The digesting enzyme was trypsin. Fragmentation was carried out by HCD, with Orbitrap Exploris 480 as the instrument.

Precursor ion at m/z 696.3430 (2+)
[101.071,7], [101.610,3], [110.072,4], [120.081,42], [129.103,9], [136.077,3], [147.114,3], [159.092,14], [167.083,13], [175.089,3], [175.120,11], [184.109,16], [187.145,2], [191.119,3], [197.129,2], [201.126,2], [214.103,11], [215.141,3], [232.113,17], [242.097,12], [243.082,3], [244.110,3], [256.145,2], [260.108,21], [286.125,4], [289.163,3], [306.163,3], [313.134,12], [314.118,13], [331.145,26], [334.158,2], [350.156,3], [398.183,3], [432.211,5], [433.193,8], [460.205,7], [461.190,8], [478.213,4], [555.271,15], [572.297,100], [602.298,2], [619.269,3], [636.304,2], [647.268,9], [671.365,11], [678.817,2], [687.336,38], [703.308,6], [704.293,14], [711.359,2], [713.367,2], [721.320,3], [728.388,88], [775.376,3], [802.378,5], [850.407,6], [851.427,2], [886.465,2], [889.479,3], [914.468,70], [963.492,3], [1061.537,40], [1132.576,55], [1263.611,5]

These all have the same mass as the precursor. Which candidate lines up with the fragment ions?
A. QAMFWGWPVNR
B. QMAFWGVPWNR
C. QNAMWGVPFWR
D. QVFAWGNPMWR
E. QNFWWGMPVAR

Option B, QMAFWGVPWNR.

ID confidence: 99%
Peak labels: 572.297 -> y4; 728.388 -> y6; 914.468 -> y7; 1132.576 -> y9; 120.081 -> F immonium; 1061.537 -> y8; 687.336 -> precursor-H2O(2+); 331.145 -> b3; 260.108 -> b2; 232.113 -> a2; 555.271 -> y4-NH3; 159.092 -> W immonium; 704.293 -> b6-NH3; 314.118 -> b3-NH3; 313.134 -> b3-H2O; 242.097 -> b2-H2O; 671.365 -> y5; 175.120 -> y1; 647.268 -> b5-NH3; 461.190 -> b4-NH3; 460.205 -> b4-H2O; 101.071 -> a1; 703.308 -> b6-H2O; 802.378 -> b7-H2O; 1263.611 -> y10; 478.213 -> b4; 243.082 -> b2-NH3; 721.320 -> b6; 244.110 -> int WG; 306.163 -> int FW-CO; 398.183 -> int PWN; 289.163 -> y2; 350.156 -> int MAF; 334.158 -> int FW; 711.359 -> y6-NH3; 197.129 -> int VP